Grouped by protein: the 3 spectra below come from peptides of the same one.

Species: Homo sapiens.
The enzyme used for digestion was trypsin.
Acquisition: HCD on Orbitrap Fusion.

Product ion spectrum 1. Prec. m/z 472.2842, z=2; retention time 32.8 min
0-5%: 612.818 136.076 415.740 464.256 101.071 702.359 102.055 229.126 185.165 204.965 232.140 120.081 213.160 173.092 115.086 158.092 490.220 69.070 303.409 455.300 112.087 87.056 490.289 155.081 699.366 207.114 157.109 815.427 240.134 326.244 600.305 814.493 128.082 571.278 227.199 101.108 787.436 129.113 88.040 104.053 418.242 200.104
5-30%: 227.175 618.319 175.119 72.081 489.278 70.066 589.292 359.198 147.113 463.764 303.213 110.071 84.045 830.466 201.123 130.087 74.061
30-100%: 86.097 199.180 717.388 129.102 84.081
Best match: IIVEADRK [99%]
Fragment annotation: 72.081: immonium V | 84.045: immonium E-18 | 84.081: immonium K-17 | 86.097: immonium L/I | 88.040: immonium D | 101.108: immonium K | 102.055: immonium E | 112.087: immonium R-17 | 129.102: y1-18 | 129.113: immonium R | 130.087: y1-17 | 147.113: y1 | 185.165: int(IV-28) | 199.180: a2 | 213.160: int(IV) | 227.175: b2 | 303.213: y2 | 326.244: b3 | 359.198: y6^2 | 415.740: y7^2 | 418.242: y3 | 463.764: precursor-17^2 | 489.278: y4 | 600.305: y5-18 | 618.319: y5 | 717.388: y6 | 830.466: y7

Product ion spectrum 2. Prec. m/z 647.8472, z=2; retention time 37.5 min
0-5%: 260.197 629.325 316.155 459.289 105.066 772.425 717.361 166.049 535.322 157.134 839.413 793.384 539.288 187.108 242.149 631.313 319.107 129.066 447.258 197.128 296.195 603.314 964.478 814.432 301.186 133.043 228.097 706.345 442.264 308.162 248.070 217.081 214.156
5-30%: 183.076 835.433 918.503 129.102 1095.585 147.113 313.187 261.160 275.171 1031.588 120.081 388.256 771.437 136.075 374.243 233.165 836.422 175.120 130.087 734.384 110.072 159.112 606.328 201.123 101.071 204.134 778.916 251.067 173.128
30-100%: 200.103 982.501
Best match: AQIFTQM(ox)QALK [99%]
Fragment annotation: 101.071: immonium Q | 120.081: immonium F | 129.102: y1-18 | 130.087: y1-17 | 147.113: y1 | 183.076: b2-17 | 200.103: b2 | 214.156: int(QI-28) | 233.165: int(IF-28) | 242.149: int(QI) | 260.197: y2 | 261.160: int(IF) | 313.187: b3 | 442.264: y4-17 | 459.289: y4 | 539.288: y9-18^2 | 606.328: y5 | 717.361: y6-17 | 734.384: y6 | 771.437: y7-64 | 835.433: y7 | 918.503: y8-64 | 982.501: y8 | 1031.588: y9-64 | 1095.585: y9

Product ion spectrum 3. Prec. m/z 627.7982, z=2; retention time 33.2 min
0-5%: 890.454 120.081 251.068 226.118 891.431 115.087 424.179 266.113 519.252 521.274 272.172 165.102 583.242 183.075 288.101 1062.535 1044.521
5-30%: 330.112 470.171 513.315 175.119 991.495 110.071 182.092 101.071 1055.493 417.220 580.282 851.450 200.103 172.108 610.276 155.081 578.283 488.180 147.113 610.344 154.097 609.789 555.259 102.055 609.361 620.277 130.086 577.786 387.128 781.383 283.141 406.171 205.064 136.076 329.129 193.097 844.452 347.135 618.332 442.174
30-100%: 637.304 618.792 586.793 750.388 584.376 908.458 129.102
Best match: QAM(ox)GTIGYNQR [99%]
Fragment annotation: 101.071: a1 | 136.076: immonium Y | 172.108: a2 | 175.119: y1 | 182.092: b2-18 | 183.075: b2-17 | 200.103: b2 | 205.064: int(M(ox)G) | 283.141: b3-64 | 329.129: b3-18 | 330.112: b3-17 | 347.135: b3 | 406.171: int(YNQ) | 417.220: y3 | 488.180: b5-17 | 555.259: y10-17^2 | 580.282: y4 | 618.792: precursor-18^2 | 620.277: y5-17 | 637.304: y5 | 750.388: y6 | 890.454: y8-18 | 891.431: y8-17 | 908.458: y8 | 991.495: y9-64 | 1055.493: y9 | 1062.535: y10-64

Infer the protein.
DNA-directed RNA polymerase III subunit RPC2 (POLR3B, Q9NW08).

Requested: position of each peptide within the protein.
IIVEADRK (189-196), AQIFTQMQALK (275-285), QAMGTIGYNQR (692-702).

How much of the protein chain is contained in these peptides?
3%, that is 30 of 1133 residues.